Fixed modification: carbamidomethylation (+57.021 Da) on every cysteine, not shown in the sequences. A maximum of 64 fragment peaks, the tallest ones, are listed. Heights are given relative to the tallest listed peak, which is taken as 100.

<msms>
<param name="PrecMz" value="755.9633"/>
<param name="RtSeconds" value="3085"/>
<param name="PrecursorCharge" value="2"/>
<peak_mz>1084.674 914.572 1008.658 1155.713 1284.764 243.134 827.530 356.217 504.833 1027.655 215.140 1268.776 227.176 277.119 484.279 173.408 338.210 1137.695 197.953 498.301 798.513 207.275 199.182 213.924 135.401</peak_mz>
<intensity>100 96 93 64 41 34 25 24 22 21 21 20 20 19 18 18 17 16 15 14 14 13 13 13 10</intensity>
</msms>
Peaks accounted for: 827.530 (y9) | 914.572 (y10) | 1027.655 (y11) | 1084.674 (y12) | 1155.713 (y13) | 1268.776 (y14) | 243.134 (b2) | 356.217 (b3) | 484.279 (b5) | 1137.695 (y13-H2O) | 338.210 (b3-H2O) | 215.140 (a2) | 199.182 (LL-CO internal) | 227.176 (LL internal)
Peptide call: ELLAGLSAAAALLLGK [fairly high]
Mods: none
Precursor error: -0.6 ppm
Intensity explained: 64%
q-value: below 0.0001
Protein: 4-hydroxy-3-methylbut-2-enyl diphosphate reductase (ispH, A0A0D8FRX4)
Residues: 305-320
Protein's organism: Ferrimicrobium acidiphilum
Precursor neutral mass: 1509.912 Da

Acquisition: The biological material was derived from Ferrimicrobium acidiphilum DSM 19497. The sample: strain: DSM 19497; material: cells. The protease here was trypsin. Spectra were acquired by HCD fragmentation; the instrument was Orbitrap Fusion.